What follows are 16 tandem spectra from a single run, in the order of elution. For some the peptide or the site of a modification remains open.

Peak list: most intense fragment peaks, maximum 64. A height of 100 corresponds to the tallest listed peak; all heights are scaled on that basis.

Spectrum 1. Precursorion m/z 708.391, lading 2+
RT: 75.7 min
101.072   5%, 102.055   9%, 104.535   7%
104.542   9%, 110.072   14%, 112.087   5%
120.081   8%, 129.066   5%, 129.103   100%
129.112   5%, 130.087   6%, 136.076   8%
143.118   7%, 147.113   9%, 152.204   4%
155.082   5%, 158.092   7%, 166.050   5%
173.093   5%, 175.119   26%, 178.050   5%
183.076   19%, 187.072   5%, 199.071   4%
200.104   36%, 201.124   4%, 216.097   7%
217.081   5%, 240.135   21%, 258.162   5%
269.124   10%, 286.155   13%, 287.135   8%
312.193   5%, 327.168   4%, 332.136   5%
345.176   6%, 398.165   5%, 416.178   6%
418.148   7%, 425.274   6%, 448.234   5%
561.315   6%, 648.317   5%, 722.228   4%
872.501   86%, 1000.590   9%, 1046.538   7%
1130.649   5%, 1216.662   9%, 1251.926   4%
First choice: AQSEKPTLIVC[Propionamide]R, 75%
Marked peaks:
mz,ion
175.119,y1
448.234,y3
561.315,y4
872.501,y7
1000.590,y8
1216.662,y10
200.104,b2
287.135,b3
416.178,b4
158.092,y1-NH3
332.136,y2-NH3
183.076,b2-NH3
269.124,b3-H2O
398.165,b4-H2O
199.071,int(SE-H2O)
216.097,int(QS)
217.081,int(SE)
312.193,int(PTL)
327.168,int(SEK-H2O)
345.176,int(SEK)
425.274,int(PTLI)
101.072,Q immonium
102.055,E immonium
112.087,R-NH3 immonium
129.112,R immonium

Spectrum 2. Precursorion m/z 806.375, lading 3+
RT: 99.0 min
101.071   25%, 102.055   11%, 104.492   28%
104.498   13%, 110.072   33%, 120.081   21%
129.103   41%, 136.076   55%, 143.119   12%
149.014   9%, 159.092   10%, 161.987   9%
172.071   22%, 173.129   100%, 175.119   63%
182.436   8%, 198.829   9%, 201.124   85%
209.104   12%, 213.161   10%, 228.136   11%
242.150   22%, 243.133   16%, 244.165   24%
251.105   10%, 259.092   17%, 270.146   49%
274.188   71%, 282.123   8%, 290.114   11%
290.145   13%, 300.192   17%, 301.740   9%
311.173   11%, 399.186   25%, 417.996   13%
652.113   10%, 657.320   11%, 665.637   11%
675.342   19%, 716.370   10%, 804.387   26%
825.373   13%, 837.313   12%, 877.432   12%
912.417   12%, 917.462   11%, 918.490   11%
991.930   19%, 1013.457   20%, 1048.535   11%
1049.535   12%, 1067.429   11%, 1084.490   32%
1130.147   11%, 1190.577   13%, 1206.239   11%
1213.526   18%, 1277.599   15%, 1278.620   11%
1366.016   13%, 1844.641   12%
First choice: TVVAGGDGAYTATSDRDM[Oxidation]VSGDVR selected as M+1, 60%
Marked peaks:
mz,ion
175.119,y1
274.188,y2
201.124,b2
300.192,b3
657.320,b8
173.129,a2
228.136,int(VAG)
136.076,Y immonium

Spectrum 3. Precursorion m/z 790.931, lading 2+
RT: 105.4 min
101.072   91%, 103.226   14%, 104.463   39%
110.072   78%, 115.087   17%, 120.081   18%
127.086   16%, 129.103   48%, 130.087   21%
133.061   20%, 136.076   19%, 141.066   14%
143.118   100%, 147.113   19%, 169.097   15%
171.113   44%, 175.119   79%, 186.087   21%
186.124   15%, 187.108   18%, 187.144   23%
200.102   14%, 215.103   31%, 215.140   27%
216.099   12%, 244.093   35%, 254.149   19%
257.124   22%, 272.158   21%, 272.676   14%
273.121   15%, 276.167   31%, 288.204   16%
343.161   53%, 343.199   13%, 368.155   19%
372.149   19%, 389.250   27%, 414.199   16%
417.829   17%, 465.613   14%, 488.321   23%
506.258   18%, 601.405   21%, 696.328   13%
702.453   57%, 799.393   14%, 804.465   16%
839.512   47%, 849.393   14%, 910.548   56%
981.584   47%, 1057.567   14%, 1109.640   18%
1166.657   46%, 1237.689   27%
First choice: VDQAGQAAHTIVTLR selected as M+1, 99%
Cleavages seen: 13 of 14
Protein match: Pseudouridine synthase (L490_3544, A0ABR4RJ82)
Organism: Bordetella bronchiseptica
Marked peaks:
mz,ion
175.119,y1
288.204,y2
389.250,y3
488.321,y4
601.405,y5
702.453,y6
839.512,y7
910.548,y8
981.584,y9
1109.640,y10
1166.657,y11
1237.689,y12
215.103,b2
343.161,b3
414.199,b4
187.108,a2
186.087,int(GQ)
187.144,int(TI-CO)
200.102,int(QA)
215.140,int(TI)
216.099,int(DQ-CO)
244.093,int(DQ)
257.124,int(QAG)
372.149,int(DQAG)
101.072,Q immonium
110.072,H immonium

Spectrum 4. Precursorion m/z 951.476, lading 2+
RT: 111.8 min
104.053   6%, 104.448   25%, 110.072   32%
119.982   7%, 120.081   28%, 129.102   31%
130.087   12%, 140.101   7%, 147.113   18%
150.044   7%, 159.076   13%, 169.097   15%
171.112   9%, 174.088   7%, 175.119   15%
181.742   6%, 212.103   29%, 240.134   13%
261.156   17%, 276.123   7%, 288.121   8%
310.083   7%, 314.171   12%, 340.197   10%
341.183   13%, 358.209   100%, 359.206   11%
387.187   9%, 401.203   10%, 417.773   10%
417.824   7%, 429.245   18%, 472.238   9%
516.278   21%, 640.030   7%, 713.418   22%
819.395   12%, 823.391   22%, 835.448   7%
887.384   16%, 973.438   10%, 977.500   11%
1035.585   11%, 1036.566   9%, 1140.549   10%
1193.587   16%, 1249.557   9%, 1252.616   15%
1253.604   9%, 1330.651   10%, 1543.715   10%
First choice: VSAELAHDTGSAFVSAPNK selected as M+1, 99%
Cleavages seen: 10 of 18
Protein match: Fumarate hydratase class II (fumC, Q7WG65)
Organism: Bordetella bronchiseptica
Marked peaks:
mz,ion
147.113,y1
261.156,y2
358.209,y3
429.245,y4
516.278,y5
977.500,y10
1193.587,y12
1330.651,y13
387.187,b4
823.391,b8
1543.715,b16
129.102,y1-H2O
130.087,y1-NH3
340.197,y3-H2O
341.183,y3-NH3
169.097,b2-H2O
240.134,b3-H2O
159.076,int(SA)
212.103,int(PN)
288.121,int(SAE)
314.171,int(AEL)
401.203,int(SAEL)
110.072,H immonium
120.081,F immonium

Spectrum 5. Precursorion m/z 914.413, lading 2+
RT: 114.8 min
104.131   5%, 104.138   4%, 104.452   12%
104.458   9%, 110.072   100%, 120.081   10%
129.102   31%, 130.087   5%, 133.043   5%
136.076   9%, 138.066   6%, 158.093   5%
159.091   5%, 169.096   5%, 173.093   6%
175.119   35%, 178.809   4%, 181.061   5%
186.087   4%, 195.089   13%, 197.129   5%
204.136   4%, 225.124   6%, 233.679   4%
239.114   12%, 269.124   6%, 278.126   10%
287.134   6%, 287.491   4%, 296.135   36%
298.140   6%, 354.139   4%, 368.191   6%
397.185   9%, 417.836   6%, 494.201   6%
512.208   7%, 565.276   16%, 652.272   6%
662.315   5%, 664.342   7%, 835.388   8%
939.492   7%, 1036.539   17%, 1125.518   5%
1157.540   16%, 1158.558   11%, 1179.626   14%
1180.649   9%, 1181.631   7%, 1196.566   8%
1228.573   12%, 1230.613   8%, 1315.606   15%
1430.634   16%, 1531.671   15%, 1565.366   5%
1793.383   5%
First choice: TGHTDSAGYC[Carbamidomethyl]LVSTAMR selected as M+1, 99%
Cleavages seen: 8 of 16
Protein match: serine-type D-Ala-D-Ala carboxypeptidase (L490_5024, A0ABR4RFS0)
Organism: Bordetella bronchiseptica
Marked peaks:
mz,ion
175.119,y1
565.276,y5
664.342,y6
1157.540,y10
1228.573,y11
1315.606,y12
1430.634,y13
1531.671,y14
296.135,b3
397.185,b4
512.208,b5
158.093,y1-NH3
278.126,b3-H2O
494.201,b5-H2O
652.272,b7-H2O
173.093,int(TA)
195.089,int(GH)
239.114,int(HT)
354.139,int(HTD)
110.072,H immonium
133.043,C(cam) immonium
136.076,Y immonium

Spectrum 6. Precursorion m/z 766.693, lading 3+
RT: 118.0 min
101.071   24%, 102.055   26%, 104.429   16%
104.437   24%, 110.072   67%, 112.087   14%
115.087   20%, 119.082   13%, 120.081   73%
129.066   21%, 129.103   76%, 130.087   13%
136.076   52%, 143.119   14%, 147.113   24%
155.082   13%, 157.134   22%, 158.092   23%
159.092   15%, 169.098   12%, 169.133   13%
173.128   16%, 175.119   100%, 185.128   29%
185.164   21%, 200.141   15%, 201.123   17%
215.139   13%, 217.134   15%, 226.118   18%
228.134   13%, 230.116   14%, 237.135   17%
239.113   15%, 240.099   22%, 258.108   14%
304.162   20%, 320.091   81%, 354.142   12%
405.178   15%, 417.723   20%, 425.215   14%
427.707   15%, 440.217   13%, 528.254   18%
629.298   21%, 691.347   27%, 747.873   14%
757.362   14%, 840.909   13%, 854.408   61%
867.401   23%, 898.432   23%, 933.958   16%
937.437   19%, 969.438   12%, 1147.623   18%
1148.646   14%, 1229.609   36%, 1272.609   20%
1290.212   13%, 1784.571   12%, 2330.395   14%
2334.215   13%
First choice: EQNVVHTEPFFDPQTHTDR selected as M+1, 90%
Cleavages seen: 8 of 18
Protein match: Adenine deaminase (BB1254, Q7WMY6)
Organism: Bordetella bronchiseptica
Marked peaks:
mz,ion
175.119,y1
528.254,y4
629.298,y5
757.362,y6
854.408,y7
427.707,y7++
969.438,y8
258.108,b2
937.437,b8
158.092,y1-NH3
240.099,b2-H2O
354.142,b3-H2O
102.055,a1
230.116,a2
101.071,Q immonium
110.072,H immonium
112.087,R-NH3 immonium
120.081,F immonium

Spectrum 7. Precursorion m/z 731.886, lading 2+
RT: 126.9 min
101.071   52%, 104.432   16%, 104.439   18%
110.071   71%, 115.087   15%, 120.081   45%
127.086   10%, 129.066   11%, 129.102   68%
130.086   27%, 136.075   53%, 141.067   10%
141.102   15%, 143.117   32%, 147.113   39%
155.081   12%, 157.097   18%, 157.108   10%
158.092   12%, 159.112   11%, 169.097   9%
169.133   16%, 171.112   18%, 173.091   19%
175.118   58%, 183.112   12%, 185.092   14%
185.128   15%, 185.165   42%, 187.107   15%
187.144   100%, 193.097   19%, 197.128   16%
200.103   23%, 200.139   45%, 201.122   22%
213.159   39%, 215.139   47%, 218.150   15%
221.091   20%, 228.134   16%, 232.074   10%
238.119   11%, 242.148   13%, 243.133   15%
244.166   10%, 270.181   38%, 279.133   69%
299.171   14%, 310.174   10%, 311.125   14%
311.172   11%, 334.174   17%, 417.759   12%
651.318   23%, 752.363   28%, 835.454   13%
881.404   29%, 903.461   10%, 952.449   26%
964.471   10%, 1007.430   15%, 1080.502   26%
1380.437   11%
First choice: VLGLQAETGPD[Dehydrated]GAPR, 80%
Marked peaks:
mz,ion
175.118,y1
651.318,y7
752.363,y8
881.404,y9
952.449,y10
1080.502,y11
213.159,b2
270.181,b3
157.108,y1-H2O
158.092,y1-NH3
185.165,a2
299.171,int(GLQ)
101.071,Q immonium

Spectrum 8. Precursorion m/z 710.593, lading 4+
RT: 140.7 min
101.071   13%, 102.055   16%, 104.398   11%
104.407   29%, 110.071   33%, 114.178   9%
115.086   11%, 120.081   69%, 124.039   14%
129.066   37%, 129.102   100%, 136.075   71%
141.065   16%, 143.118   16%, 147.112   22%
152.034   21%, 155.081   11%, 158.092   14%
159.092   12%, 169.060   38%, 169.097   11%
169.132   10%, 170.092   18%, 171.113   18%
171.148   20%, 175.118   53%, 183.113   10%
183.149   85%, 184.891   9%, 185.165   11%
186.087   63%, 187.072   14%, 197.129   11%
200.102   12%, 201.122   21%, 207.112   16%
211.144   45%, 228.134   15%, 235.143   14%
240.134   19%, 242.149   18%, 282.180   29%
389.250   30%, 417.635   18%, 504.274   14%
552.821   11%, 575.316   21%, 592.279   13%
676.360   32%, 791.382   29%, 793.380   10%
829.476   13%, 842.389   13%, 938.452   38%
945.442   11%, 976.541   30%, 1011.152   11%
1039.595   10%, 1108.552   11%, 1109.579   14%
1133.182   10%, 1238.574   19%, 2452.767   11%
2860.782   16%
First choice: GQPLAYNKDNQEDKEGLFDTADTLR selected as M+1, 65%; else GQPLAYN[Deamidated]KDNQEDKEGLFDTADTLR, 10%; else GQPLAYNKDN[Deamidated]QEDKEGLFDTADTLR, 10%
Protein match: Argininosuccinate lyase (argH, Q7WJI7)
Organism: Bordetella bronchiseptica
Marked peaks (top candidate):
mz,ion
175.118,y1
389.250,y3
504.274,y4
575.316,y5
676.360,y6
791.382,y7
938.452,y8
1108.552,y10
186.087,b2
169.060,b2-NH3
158.092,a2
282.180,int(PLA)
101.071,Q immonium
102.055,E immonium
120.081,F immonium
136.075,Y immonium

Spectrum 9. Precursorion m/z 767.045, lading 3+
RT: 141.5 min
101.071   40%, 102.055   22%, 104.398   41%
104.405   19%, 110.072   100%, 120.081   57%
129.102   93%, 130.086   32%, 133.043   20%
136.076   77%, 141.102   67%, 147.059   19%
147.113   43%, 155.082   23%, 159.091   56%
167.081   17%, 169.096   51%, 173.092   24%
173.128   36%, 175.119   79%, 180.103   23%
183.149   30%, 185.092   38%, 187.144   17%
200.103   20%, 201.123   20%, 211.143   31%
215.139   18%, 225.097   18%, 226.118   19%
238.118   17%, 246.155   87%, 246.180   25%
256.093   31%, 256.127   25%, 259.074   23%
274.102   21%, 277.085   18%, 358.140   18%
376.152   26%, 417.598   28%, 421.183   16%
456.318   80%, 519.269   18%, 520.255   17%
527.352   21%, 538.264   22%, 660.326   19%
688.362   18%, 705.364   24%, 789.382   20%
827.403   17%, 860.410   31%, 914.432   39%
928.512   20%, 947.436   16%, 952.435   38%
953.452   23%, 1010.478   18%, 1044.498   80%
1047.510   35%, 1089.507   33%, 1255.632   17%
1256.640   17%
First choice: PAGPAGVHPSAVVDPSAEIDADAR, 90%
Cleavages seen: 10 of 23
Protein match: UDP-3-O-acylglucosamine N-acyltransferase (lpxD, Q7WJ84)
Organism: Bordetella bronchiseptica
Marked peaks:
mz,ion
175.119,y1
246.155,y2
660.326,y6
789.382,y7
860.410,y8
947.436,y9
1044.498,y10
953.452,y19++
169.096,b2
226.118,b3
1255.632,b14
141.102,a2
238.118,int(PSA-H2O)
256.127,int(PSA)
102.055,E immonium
110.072,H immonium
1256.640,b14 iso1

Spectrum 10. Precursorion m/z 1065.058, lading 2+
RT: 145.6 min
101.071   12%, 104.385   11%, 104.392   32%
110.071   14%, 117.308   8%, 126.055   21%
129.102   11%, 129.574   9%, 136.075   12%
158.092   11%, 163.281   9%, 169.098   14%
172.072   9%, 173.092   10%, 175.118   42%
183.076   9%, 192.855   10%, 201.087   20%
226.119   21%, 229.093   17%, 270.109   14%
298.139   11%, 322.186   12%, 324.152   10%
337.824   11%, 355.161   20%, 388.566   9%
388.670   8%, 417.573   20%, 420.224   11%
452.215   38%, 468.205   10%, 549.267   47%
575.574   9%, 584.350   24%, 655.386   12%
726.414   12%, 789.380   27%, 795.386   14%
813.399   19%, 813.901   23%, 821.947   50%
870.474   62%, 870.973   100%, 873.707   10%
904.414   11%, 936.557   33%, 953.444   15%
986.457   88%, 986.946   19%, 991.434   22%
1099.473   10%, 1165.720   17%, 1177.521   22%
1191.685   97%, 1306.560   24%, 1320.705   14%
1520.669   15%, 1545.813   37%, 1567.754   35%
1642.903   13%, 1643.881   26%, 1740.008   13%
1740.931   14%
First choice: AESTPPPQEPGTPIAAPQIAR selected as M+1, 99%
Cleavages seen: 11 of 20
Protein match: N-acetyltransferase YedL (L490_1819, A0ABR4RE54)
Organism: Bordetella bronchiseptica
Marked peaks:
mz,ion
175.118,y1
584.350,y5
655.386,y6
726.414,y7
936.557,y9
1191.685,y12
1320.705,y13
1545.813,y15
1642.903,y16
821.947,y16++
870.474,y17++
201.087,b2
158.092,y1-NH3
183.076,b2-H2O
270.109,b3-H2O
468.205,b5-H2O
173.092,a2
355.161,int(PQE)
420.224,int(PPPQ)
452.215,int(PPQE)
549.267,int(PPPQE)
101.071,Q immonium
870.973,y17++ iso1

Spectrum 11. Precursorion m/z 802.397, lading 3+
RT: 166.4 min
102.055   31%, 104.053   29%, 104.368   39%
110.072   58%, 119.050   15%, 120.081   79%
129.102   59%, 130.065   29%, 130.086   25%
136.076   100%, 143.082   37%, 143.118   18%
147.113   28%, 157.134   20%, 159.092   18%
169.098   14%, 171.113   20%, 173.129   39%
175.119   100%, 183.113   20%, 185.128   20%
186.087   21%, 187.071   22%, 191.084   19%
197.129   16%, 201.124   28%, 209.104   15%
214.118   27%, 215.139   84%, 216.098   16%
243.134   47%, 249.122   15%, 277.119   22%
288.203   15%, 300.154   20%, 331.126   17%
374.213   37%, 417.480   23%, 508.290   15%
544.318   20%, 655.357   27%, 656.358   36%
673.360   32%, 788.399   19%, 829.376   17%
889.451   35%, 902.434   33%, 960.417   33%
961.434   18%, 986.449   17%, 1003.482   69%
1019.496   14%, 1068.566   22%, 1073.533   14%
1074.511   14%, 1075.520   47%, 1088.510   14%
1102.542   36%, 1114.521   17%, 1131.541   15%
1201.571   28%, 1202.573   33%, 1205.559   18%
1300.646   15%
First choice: YVGGHSDLMLGAVVTNDEAVAQR selected as M+3, 99%
Cleavages seen: 11 of 22
Protein match: Cystathionine beta-lyase (metC_4, A0ABR4RFG1)
Organism: Bordetella bronchiseptica
Marked peaks:
mz,ion
175.119,y1
374.213,y3
544.318,y5
673.360,y6
788.399,y7
902.434,y8
1003.482,y9
1102.542,y10
829.376,b8
960.417,b9
1201.571,b12
1300.646,b13
1114.521,b22++
655.357,y6-H2O
986.449,y9-NH3
214.118,int(VGG)
300.154,int(EAV)
331.126,int(TND)
102.055,E immonium
104.053,M immonium
110.072,H immonium
136.076,Y immonium
656.358,y6-H2O iso1
1202.573,b12 iso1

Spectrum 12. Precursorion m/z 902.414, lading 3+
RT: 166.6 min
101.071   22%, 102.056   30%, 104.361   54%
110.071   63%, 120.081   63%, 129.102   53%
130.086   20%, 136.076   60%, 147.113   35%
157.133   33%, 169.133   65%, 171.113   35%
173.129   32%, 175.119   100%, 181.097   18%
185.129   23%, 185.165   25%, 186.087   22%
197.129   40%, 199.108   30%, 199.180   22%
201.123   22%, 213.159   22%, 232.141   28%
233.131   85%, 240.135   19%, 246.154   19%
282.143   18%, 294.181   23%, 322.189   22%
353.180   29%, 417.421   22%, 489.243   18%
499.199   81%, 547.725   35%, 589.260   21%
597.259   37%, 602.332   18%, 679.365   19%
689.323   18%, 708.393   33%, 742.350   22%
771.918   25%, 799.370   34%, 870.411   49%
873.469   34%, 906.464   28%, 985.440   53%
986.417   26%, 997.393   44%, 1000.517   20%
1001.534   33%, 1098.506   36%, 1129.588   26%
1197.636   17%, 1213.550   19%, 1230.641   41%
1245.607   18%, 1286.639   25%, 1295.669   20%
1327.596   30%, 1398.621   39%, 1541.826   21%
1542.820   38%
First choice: M[Oxidation]HHAAFGNDPVLANDLDAGGEYAFR selected as M+1, 98%
Cleavages seen: 13 of 24
Protein match: Glutamate synthase [NADPH] large chain (gltB, A0A0H3LRQ7)
Organism: Bordetella bronchiseptica
Marked peaks:
mz,ion
175.119,y1
322.189,y2
742.350,y6
799.370,y7
870.411,y8
985.440,y9
1098.506,y10
1213.550,y11
1327.596,y12
1398.621,y13
997.393,b9
499.199,b9++
547.725,b10++
597.259,b11++
689.323,b13++
186.087,int(AGG)
102.056,E immonium
110.071,H immonium
120.081,F immonium
136.076,Y immonium

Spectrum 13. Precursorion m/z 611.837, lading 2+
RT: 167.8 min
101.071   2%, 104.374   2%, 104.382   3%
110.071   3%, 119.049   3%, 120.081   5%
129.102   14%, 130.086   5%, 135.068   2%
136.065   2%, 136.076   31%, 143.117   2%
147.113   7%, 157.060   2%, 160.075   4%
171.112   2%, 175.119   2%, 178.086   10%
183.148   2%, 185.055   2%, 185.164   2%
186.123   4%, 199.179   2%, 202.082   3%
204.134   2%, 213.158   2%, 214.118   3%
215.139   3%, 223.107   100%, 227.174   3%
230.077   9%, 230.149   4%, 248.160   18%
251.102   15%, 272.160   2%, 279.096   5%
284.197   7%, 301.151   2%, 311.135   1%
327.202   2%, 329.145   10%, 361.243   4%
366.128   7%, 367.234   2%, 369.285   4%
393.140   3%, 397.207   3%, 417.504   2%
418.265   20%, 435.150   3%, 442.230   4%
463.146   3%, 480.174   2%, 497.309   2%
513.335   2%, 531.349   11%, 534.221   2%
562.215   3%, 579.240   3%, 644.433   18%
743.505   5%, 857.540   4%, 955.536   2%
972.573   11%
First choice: SYDNVLLGITK, 99%
Cleavages seen: 9 of 10
Protein match: DNA-directed RNA polymerase subunit beta' (rpoC, Q7WRD8)
Organism: Bordetella bronchiseptica
Marked peaks:
mz,ion
147.113,y1
248.160,y2
361.243,y3
418.265,y4
531.349,y5
644.433,y6
743.505,y7
857.540,y8
972.573,y9
251.102,b2
366.128,b3
480.174,b4
579.240,b5
129.102,y1-H2O
130.086,y1-NH3
230.149,y2-H2O
513.335,y5-H2O
955.536,y9-NH3
463.146,b4-NH3
562.215,b5-NH3
223.107,a2
143.117,int(LG-CO)
171.112,int(LG)
185.164,int(VL-CO)
186.123,int(NV-CO)
199.179,int(LL-CO)
202.082,int(DN-CO)
213.158,int(VL)
214.118,int(NV)
215.139,int(IT)
227.174,int(LL)
230.077,int(DN)
272.160,int(GIT)
279.096,int(YD)
284.197,int(LLG)
327.202,int(NVL)
329.145,int(DNV)
393.140,int(YDN)
442.230,int(DNVL)
136.076,Y immonium

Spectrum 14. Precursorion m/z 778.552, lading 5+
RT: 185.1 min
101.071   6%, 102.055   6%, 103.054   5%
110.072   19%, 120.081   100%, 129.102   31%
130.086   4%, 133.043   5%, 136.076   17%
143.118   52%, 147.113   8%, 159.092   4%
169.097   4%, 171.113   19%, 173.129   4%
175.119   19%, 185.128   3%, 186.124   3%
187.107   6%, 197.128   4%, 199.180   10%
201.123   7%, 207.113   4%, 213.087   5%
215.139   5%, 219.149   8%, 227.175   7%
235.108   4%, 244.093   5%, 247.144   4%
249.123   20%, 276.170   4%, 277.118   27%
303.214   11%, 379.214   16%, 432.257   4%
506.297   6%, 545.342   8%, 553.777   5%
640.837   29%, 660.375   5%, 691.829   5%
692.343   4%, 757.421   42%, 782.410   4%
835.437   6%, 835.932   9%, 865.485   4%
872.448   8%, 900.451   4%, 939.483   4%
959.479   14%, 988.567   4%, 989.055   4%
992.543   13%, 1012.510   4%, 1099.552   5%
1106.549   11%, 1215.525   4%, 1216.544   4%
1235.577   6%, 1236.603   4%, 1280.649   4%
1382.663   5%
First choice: AVFELNDGDHHDHLIC[Carbamidomethyl]TNC[Carbamidomethyl]GTVFEFSDPDIEKR selected as M+1, 50%; else AVFELN[Deamidated]DGDHHDHLIC[Carbamidomethyl]TNC[Carbamidomethyl]GTVFEFSDPDIEKR, 25%; else AVFELNDGDHHDHLIC[Carbamidomethyl]TN[Deamidated]C[Carbamidomethyl]GTVFEFSDPDIEKR, 15%
Protein match: Ferric uptake regulation protein (fur, P0A3E4)
Organism: Bordetella bronchiseptica
Marked peaks (top candidate):
mz,ion
175.119,y1
303.214,y2
432.257,y3
545.342,y4
757.421,y6
379.214,y6++
872.448,y7
959.479,y8
1106.549,y9
553.777,y9++
1382.663,y11
691.829,y11++
171.113,b2
143.118,a2
173.129,int(TV-CO)
199.180,int(LI-CO)
201.123,int(TV)
207.113,int(FS-CO)
213.087,int(DP)
219.149,int(VF-CO)
227.175,int(LI)
235.108,int(FS)
247.144,int(VF)
249.123,int(FE-CO)
277.118,int(FE)
102.055,E immonium
110.072,H immonium
120.081,F immonium
133.043,C(cam) immonium

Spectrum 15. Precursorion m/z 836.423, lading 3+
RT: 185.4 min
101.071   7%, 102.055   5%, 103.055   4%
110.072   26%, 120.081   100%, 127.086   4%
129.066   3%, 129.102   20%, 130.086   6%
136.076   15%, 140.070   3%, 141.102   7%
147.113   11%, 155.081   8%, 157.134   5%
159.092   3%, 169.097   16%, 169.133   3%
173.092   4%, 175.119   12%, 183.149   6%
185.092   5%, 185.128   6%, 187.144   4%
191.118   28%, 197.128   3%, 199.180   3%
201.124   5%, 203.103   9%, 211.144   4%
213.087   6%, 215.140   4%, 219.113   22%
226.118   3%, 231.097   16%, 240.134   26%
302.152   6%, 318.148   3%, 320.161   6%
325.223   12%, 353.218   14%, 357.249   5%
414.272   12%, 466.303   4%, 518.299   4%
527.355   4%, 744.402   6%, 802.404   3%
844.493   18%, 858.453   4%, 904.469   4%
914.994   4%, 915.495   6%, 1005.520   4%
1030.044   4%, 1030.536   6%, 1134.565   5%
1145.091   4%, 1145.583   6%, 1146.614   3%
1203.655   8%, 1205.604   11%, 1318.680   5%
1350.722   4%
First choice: FATETEILDHFGC[Propionamide]KPGYLGPIK, 70%
Marked peaks:
mz,ion
147.113,y1
357.249,y3
414.272,y4
527.355,y5
844.493,y8
1203.655,y11
1350.722,y12
744.402,y13++
858.453,y15++
914.994,y16++
1030.044,y18++
1145.091,y20++
219.113,b2
320.161,b3
129.102,y1-H2O
130.086,y1-NH3
302.152,b3-H2O
191.118,a2
127.086,int(PG-CO)
155.081,int(PG)
173.092,int(AT)
183.149,int(PI-CO)
203.103,int(TE-CO)
211.144,int(PI)
213.087,int(TE-H2O)
231.097,int(TE)
318.148,int(PGY)
102.055,E immonium
110.072,H immonium
120.081,F immonium
136.076,Y immonium
915.495,y16++ iso1
1145.583,y20++ iso1

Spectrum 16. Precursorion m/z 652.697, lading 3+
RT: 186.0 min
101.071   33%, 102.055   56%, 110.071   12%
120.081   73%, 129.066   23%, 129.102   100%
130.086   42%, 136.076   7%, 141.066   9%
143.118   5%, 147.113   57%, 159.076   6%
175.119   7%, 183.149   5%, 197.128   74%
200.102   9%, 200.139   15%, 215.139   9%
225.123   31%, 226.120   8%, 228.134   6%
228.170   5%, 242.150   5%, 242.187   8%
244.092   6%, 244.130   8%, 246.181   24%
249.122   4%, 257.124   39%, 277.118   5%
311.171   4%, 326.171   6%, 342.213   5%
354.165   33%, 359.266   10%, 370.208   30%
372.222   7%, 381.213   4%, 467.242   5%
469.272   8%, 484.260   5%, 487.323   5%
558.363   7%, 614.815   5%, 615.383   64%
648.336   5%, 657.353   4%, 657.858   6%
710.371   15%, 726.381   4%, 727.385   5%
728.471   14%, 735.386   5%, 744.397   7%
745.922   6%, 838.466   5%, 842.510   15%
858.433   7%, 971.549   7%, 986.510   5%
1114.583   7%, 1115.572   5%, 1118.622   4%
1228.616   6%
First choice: EIELKD[Dehydrated]KFENIGAQLVK, 55%; else EIE[Dehydrated]LKDKFENIGAQLVK, 15%; else E[Dehydrated]IELKDKFENIGAQLVK, 15%
Protein match: Chaperonin GroEL (groEL, Q7WNS4)
Organism: Bordetella bronchiseptica
Marked peaks (top candidate):
mz,ion
147.113,y1
246.181,y2
359.266,y3
487.323,y4
558.363,y5
615.383,y6
728.471,y7
842.510,y8
971.549,y9
1118.622,y10
710.371,b6
838.466,b7
1114.583,b9
1228.616,b10
614.815,b10++
735.386,b13++
129.102,y1-H2O
130.086,y1-NH3
228.170,y2-H2O
225.123,b2-H2O
354.165,b3-H2O
484.260,b8-H2O++
726.381,b13-H2O++
102.055,a1
215.139,a2
129.066,int(GA)
200.102,int(AQ)
200.139,int(NI-CO)
226.120,int(KD[Dehydrated])
228.134,int(NI)
242.150,int(QL)
242.187,int(LK)
244.092,int(EN)
249.122,int(FE-CO)
257.124,int(GAQ)
277.118,int(FE)
370.208,int(IGAQ)
101.071,Q immonium
120.081,F immonium

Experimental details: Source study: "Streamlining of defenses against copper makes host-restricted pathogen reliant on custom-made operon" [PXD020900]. The sample was prepared from Bordetella bronchiseptica. Conditions of this sample: material: cells; medium: Stainer-Scholte medium. The proteins underwent trypsin digestion. MS/MS acquired on Q Exactive.